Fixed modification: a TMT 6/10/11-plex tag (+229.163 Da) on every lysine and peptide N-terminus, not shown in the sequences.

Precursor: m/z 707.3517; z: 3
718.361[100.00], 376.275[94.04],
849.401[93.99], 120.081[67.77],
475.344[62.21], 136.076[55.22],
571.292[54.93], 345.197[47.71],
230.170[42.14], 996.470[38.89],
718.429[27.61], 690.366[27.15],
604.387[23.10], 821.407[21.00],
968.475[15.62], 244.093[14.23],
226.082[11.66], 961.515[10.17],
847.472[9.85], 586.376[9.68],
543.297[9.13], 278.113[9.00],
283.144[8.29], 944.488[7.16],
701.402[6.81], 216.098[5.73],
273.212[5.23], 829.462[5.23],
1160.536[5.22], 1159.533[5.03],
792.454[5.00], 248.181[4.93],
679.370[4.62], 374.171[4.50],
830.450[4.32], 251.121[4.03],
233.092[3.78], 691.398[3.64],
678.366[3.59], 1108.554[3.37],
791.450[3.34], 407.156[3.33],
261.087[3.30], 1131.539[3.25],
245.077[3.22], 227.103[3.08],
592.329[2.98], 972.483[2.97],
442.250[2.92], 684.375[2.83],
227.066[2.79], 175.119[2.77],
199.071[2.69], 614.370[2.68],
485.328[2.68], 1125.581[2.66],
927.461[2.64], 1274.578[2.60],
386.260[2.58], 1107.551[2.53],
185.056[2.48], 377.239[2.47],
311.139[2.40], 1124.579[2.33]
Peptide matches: {"DPEFMFYNENEVK": 0.99}
PTMs: only the fixed ones | Chemical formula: C91[13C]8H144N18[15N]2O29S | Share of listed intensity explained: 92% | Cleavages seen: 12 of 12 | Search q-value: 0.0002 | Observed mass: 2119.033 Da | Stretches of unproven order: none
Fragment assignments: 120.08 = imm F | 136.08 = imm Y | 216.10 = NE-CO internal | 226.08 = NE-H2O internal | 227.10 = PE internal | 230.17 = intact tag | 244.09 = NE internal | 278.11 = YN internal | 283.14 = FY-CO internal | 311.14 = FY internal | 345.20 = b1 | 374.17 = PEF internal | 376.28 = y1 | 407.16 = YNE internal | 442.25 = b2 | 475.34 = y2 | 543.30 = a3 | 571.29 = b3 | 586.38 = y3-H2O | 604.39 = y3 | 690.37 = a4 | 701.40 = y4-NH3 | 718.36 = b4 | 718.43 = y4 | 821.41 = a5 | 829.46 = y5-H2O | 830.45 = y5-NH3 | 847.47 = y5 | 849.40 = b5 | 944.49 = y6-NH3 | 961.52 = y6 | 968.48 = a6 | 996.47 = b6 | 1107.55 = y7-NH3 | 1108.55 = y7-NH3 isotope | 1124.58 = y7 | 1125.58 = y7 isotope | 1131.54 = a7 | 1159.53 = b7 | 1160.54 = b7 isotope

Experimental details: Sample species: Drosophila melanogaster. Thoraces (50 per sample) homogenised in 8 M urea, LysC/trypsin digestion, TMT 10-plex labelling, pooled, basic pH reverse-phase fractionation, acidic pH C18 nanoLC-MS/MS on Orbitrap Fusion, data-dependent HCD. The sample: run type: fraction series; strain: w1118; material: thorax (skeletal muscle), male; mixed conditions: age 1 week and 8 weeks; fraction: 9. Peptides were generated by digestion with trypsin. Run on Orbitrap Fusion, fragmented with HCD.